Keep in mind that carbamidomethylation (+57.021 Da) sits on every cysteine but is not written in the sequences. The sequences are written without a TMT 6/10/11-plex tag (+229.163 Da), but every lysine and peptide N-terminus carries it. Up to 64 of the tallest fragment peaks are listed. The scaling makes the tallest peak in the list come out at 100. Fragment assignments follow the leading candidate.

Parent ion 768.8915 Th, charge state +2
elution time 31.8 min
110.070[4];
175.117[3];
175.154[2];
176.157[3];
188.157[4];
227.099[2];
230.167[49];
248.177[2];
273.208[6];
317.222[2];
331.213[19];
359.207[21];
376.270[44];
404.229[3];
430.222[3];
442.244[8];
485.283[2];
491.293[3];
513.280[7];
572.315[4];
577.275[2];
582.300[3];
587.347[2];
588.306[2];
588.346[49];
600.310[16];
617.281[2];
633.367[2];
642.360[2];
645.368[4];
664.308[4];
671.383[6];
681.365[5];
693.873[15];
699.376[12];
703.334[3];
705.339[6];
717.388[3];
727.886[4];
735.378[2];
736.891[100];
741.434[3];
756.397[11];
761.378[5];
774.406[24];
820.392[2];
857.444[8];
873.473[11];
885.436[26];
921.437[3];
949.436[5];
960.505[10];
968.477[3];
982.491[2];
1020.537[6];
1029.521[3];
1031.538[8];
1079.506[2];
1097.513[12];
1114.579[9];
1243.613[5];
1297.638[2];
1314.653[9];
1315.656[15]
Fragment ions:
* 230.17 = whole tag
* 331.21 = a1
* 359.21 = b1
* 376.27 = y1
* 442.24 = b2-CH4SO
* 491.29 = y2
* 513.28 = b3-CH4SO
* 577.28 = b3
* 588.35 = y3
* 600.31 = b4-CH4SO
* 664.31 = b4
* 699.38 = y4-H2O
* 717.39 = y4
* 736.89 = parent-CH4SO++
* 756.40 = y5-H2O
* 774.41 = y5
* 820.39 = b6
* 873.47 = y6
* 885.44 = b7-CH4SO
* 921.44 = a7
* 949.44 = b7
* 960.51 = y7
* 982.49 = b8-CH4SO
* 1031.54 = y8
* 1097.51 = b9-CH4SO
* 1114.58 = y9-CH4SO
Possible peptides:
- EM[+15.9949]ASVGEPDK (0.99)
Modified residues: oxidation on M2
Chemical formula: C59[13C]8H111N13[15N]2O23S
Monoisotopic mass: 1535.7907 Da
Precursor error: -14.5 ppm
Explained intensity: 74%
Bond coverage: 9 of 9
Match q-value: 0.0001
Protein's organism: Mus musculus
Observed mass: 1535.768 Da

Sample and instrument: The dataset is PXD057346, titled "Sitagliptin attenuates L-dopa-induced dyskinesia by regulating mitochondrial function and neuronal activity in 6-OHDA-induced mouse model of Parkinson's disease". Organism(s): Mus musculus. The enzyme used for digestion was trypsin. Instrument: Orbitrap Exploris 240 (fragmentation by HCD).